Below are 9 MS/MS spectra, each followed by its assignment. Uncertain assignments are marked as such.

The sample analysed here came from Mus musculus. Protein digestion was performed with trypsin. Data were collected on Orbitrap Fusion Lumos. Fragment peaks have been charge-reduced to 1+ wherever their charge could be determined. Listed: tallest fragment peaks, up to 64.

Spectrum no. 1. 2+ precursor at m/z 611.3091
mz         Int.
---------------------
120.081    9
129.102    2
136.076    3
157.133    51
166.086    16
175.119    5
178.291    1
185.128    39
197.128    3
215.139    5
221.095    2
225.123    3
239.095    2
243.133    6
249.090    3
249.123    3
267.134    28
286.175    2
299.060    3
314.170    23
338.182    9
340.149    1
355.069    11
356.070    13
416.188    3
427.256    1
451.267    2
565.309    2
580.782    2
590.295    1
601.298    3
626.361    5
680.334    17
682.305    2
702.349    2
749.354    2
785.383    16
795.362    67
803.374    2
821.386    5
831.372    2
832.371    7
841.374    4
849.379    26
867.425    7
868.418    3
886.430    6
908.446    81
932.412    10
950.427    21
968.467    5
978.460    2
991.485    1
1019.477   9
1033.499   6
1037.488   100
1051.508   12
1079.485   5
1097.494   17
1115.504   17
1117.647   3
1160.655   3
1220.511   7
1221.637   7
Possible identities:
* ALELDS(fo)NLYR [probable, 90%]
Elemental formula: C53H84N14O19
From protein: Myosin-9 (Myh9, Q8VDD5)
Fragment assignments: 175.119 is y1; 338.182 is y2; 451.267 is y3; 565.309 is y4; 680.334 is y5; 795.362 is y6; 908.446 is y7; 1037.488 is y8; 185.128 is b2; 314.170 is b3; 427.256 is b4; 1019.477 is y8-H2O; 157.133 is a2; 286.175 is a3; 215.139 is LE-CO internal; 225.123 is LE-H2O internal; 243.133 is LE internal; 136.076 is immonium Y

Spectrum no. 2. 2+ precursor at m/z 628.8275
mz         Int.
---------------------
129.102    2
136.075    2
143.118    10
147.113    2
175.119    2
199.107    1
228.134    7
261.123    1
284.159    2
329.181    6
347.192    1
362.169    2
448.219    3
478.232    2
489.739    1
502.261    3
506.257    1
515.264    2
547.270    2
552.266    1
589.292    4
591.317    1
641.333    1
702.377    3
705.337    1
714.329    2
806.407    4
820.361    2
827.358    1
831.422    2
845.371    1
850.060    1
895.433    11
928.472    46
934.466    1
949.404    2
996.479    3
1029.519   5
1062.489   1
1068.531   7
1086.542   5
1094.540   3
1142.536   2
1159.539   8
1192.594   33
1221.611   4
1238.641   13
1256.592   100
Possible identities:
* (cam)-LGTPELSPTER [probable, 85%]
Elemental formula: C53H89N15O20
From protein: Acetyl-CoA carboxylase 1 (Acaca, Q5SWU9)
Fragment assignments: 175.119 is y1; 502.261 is y4; 589.292 is y5; 702.377 is y6; 831.422 is y7; 928.472 is y8; 1029.519 is y9; 515.264 is y9^2; 1086.542 is y10; 228.134 is b2; 329.181 is b3; 506.257 is y9-H2O^2; 1068.531 is y10-H2O; 143.118 is a1

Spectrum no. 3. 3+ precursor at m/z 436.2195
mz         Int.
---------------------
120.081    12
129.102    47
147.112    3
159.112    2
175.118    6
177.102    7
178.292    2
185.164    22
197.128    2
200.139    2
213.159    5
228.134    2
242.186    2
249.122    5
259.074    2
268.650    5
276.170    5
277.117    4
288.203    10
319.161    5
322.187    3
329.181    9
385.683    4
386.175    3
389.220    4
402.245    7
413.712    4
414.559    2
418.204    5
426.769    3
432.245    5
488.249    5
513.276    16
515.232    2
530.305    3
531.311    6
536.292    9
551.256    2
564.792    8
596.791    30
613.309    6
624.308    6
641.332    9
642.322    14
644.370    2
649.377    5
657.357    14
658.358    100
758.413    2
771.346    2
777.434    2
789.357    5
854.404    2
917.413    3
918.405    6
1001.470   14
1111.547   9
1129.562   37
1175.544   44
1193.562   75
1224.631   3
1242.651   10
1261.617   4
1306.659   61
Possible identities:
* IKFEM(ox)EQ(-nh3)NLR [likely, 65%]
Fragment assignments: 175.118 is y1; 288.203 is y2; 402.245 is y3; 513.276 is y4; 642.322 is y5; 789.357 is y6; 918.405 is y7; 1193.562 is y9; 242.186 is b2; 624.308 is y5-H2O; 771.346 is y6-H2O; 386.175 is y6-H2O^2; 854.404 is y7-CH4SO; 1001.470 is y8-CH4SO; 1129.562 is y9-CH4SO; 1175.544 is y9-H2O; 120.081 is immonium F

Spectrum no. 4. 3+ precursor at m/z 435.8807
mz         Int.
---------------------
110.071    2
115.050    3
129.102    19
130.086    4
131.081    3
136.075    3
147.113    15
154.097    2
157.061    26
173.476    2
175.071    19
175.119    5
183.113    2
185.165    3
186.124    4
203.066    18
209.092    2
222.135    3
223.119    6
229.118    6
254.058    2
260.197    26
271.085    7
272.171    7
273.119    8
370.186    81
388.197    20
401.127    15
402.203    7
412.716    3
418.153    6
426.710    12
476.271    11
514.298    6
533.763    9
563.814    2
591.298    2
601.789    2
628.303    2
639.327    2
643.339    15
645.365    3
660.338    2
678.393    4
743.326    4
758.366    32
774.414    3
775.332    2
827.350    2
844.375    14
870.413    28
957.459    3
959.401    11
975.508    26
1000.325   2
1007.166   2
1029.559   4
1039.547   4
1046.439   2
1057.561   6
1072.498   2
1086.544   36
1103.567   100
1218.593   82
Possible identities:
* SDQS(fo)RLDSELK [likely, 80%]
Fragment assignments: 147.113 is y1; 260.197 is y2; 476.271 is y4; 591.298 is y5; 975.508 is y8; 1103.567 is y9; 1218.593 is y10; 203.066 is b2; 1046.439 is b9; 129.102 is y1-H2O; 130.086 is y1-NH3; 1086.544 is y9-NH3; 175.071 is a2; 229.118 is LD internal

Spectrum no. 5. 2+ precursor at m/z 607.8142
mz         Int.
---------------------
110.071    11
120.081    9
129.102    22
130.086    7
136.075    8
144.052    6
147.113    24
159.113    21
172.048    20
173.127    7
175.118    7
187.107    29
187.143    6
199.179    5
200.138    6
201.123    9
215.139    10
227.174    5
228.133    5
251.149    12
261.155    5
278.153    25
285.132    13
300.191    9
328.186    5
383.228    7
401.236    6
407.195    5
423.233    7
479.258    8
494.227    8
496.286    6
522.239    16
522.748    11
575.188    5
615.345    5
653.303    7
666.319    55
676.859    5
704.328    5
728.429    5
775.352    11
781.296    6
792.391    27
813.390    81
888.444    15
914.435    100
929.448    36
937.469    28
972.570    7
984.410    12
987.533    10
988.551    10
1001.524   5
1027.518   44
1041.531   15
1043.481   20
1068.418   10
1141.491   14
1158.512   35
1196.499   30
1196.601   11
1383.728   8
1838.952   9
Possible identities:
* ATLHAQVTDMK [confident, 99%]
Elemental formula: C51H87N15O17S
From protein: Myosin-9 (Myh9, Q8VDD5)
Fragment assignments: 147.113 is y1; 278.153 is y2; 494.227 is y4; 792.391 is y7; 929.448 is y8; 423.233 is b4; 937.469 is b9; 129.102 is y1-H2O; 130.086 is y1-NH3; 704.328 is y6-NH3; 110.071 is immonium H

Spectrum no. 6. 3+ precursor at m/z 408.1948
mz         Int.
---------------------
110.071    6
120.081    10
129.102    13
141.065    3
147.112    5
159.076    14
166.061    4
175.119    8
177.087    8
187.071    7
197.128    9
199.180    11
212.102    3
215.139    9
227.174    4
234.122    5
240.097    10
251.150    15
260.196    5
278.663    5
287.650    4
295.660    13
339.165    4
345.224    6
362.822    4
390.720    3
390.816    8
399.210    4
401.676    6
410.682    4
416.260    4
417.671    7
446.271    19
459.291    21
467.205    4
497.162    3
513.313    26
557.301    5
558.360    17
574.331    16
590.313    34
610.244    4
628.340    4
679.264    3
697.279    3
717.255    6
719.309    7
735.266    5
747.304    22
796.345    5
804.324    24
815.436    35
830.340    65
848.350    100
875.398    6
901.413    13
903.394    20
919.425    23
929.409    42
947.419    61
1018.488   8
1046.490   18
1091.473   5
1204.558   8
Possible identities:
* LHDEDHTVVAS [confident, 99%]
Elemental formula: C51H79N15O20
From protein: Propionyl-CoA carboxylase alpha chain, mitochondrial (Pcca, Q91ZA3)
Fragment assignments: 177.087 is y2; 251.150 is b2; 610.244 is b5; 747.304 is b6; 848.350 is b7; 947.419 is b8; 1046.490 is b9; 159.076 is y2-H2O; 1091.473 is y10-H2O; 830.340 is b7-H2O; 929.409 is b8-H2O; 719.309 is a6; 919.425 is a8; 1018.488 is a9; 497.162 is HDED internal; 110.071 is immonium H

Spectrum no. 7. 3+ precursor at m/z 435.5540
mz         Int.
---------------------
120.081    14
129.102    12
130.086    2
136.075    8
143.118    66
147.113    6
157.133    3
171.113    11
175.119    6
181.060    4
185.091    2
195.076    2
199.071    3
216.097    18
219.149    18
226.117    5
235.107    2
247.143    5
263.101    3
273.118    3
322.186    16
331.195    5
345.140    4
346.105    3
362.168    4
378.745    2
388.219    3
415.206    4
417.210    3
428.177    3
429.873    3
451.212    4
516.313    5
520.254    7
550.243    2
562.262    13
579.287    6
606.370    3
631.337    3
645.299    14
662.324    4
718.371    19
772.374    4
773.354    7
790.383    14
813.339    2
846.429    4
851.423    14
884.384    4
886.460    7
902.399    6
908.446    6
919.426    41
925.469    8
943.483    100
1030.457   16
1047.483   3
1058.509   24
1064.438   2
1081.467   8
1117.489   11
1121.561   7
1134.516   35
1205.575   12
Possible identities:
* VFDPQSDK(cam)PSK [likely, 75%]
Fragment assignments: 147.113 is y1; 331.195 is y3; 516.313 is y4; 631.337 is y5; 718.371 is y6; 846.429 is y7; 943.483 is y8; 1058.509 is y9; 1205.575 is y10; 247.143 is b2; 362.168 is b3; 129.102 is y1-H2O; 130.086 is y1-NH3; 415.206 is y7-NH3^2; 925.469 is y8-H2O; 219.149 is a2; 429.873 is parent-NH3^3; 428.177 is DPQS internal; 120.081 is immonium F

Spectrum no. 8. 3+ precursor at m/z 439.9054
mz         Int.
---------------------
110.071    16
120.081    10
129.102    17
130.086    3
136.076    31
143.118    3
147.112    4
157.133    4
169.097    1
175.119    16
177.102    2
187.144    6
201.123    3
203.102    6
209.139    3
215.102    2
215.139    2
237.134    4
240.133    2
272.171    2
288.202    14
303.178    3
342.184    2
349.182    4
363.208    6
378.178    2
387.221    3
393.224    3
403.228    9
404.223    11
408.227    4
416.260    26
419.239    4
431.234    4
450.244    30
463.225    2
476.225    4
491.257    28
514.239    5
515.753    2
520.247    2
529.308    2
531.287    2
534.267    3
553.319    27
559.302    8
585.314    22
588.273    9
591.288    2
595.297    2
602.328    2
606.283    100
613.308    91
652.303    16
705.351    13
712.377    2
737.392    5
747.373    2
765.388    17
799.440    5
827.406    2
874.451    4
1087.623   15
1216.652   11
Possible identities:
* (cam)-TEHINIHQLR [possible, 40%]
* TEH(cam)INIHQLR [unlikely, 20%]
* TE(cam)HINIHQLR [unlikely, 5%]
Fragment assignments (top candidate): 175.119 is y1; 288.202 is y2; 416.260 is y3; 553.319 is y4; 652.303 is b5; 765.388 is b6; 515.753 is b8^2; 520.247 is b4-H2O; 747.373 is b6-H2O; 737.392 is a6; 110.071 is immonium H

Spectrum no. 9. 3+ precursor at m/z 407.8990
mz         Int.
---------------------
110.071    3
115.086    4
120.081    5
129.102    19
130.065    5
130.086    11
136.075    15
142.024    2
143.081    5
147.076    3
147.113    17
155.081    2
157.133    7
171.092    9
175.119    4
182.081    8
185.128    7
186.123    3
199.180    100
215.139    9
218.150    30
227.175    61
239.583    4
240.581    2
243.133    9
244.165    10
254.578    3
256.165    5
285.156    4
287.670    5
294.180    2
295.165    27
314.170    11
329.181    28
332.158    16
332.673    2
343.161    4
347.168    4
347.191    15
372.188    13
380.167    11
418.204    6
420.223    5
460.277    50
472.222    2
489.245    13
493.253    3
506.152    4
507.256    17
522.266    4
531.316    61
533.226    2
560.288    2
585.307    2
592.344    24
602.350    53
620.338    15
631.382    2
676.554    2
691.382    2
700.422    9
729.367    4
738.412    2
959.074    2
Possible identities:
* (cam)-YKASIAALEAK [likely, 65%]
* YK(cam)ASIAALEAK [unlikely, 5%]
Fragment assignments (top candidate): 147.113 is y1; 218.150 is y2; 347.191 is y3; 460.277 is y4; 531.316 is y5; 602.350 is y6; 420.223 is b3; 507.256 is b4; 620.338 is b5; 691.382 is b6; 129.102 is y1-H2O; 130.086 is y1-NH3; 329.181 is y3-H2O; 332.158 is b2-NH3; 489.245 is b4-H2O; 592.344 is a5; 115.086 is AA-CO internal; 143.081 is AA internal; 157.133 is IA-CO internal; 185.128 is IA internal; 215.139 is LE-CO internal; 243.133 is LE internal; 256.165 is IAA internal; 314.170 is ALE internal; 136.075 is immonium Y